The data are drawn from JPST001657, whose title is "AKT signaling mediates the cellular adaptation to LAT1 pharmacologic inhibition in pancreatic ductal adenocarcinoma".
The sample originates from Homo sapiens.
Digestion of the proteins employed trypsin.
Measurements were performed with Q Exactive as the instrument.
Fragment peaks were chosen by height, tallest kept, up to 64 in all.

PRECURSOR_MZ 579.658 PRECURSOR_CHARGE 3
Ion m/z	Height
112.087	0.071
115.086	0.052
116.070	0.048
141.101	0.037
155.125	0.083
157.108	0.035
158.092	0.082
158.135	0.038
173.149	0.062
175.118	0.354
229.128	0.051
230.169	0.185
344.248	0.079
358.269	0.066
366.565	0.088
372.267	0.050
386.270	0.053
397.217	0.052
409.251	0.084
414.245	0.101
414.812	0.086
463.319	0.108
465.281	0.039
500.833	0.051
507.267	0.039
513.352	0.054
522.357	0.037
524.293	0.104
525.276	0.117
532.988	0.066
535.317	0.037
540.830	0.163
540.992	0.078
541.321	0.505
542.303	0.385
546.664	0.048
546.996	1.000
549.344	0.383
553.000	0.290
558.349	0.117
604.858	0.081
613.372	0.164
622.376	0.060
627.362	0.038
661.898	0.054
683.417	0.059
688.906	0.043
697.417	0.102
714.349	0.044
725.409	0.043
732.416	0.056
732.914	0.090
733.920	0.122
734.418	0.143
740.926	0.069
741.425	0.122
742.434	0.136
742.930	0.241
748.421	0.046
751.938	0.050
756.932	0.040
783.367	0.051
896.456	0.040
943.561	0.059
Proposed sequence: [+229.1629]-RK[+229.1629]LS[+79.9663]GDQPAAR (almost certain)
Elemental formula: C65[13C]8H128N21[15N]2O23P
Calculated monoisotopic mass: 1735.9500 Da
Matched intensity: 48%
Backbone bonds with an ion: 6 of 10
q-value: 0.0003
Protein: Treacle protein (TCOF1, Q13428)
Location: 1347-1357
Order taken from the database: L3-S4, G5-D6, P8-A10
Peak labels: Imm-R-NH3 (112.09); y1-H2O (157.11); y1-NH3 (158.09); y1 (175.12); y2-NH3 (229.13); whole tag (230.17); b2(2+) (372.27); b1 (386.27); y4-NH3 (397.22); y4 (414.25); b4-H3PO4(2+) (463.32); y5-NH3 (525.28); y5 (542.30); parent-H3PO4(3+) (547.00); b6-H3PO4(2+) (549.34); b7-H3PO4(2+) (613.37); y10-H3PO4(2+) (627.36); b8-H3PO4(2+) (661.90); b9-H3PO4(2+) (697.42); y7 (714.35); y8-H3PO4 (783.37); y9-H3PO4 (896.46)